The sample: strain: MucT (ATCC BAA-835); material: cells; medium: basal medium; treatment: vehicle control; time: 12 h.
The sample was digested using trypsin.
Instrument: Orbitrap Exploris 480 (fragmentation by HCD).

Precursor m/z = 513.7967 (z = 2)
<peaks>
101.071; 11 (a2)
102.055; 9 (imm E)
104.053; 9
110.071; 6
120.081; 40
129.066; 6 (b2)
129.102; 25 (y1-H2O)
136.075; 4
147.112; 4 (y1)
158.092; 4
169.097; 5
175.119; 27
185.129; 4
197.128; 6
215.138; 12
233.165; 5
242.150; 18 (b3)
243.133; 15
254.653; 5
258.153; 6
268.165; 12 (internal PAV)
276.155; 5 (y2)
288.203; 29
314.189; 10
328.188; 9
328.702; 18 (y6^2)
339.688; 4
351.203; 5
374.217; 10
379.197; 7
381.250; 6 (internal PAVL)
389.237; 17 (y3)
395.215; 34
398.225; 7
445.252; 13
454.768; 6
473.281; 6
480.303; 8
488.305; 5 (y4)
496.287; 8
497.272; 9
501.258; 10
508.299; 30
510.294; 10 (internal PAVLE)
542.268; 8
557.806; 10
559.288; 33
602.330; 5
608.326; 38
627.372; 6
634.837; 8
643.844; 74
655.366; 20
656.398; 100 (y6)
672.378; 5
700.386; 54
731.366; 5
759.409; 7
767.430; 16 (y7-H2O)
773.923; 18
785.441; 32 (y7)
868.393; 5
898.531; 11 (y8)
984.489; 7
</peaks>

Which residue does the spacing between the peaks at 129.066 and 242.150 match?
Gap of 113.084 observed, consistent with residue mass 113.084 for leucine or isoleucine (L/I).

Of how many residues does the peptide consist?
It contains 10 residues.

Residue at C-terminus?
Lysine (K).

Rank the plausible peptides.
1) GAIEPAVLEK - very high

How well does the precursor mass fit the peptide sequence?
Calc. m/z 513.7951, error +3.1 ppm.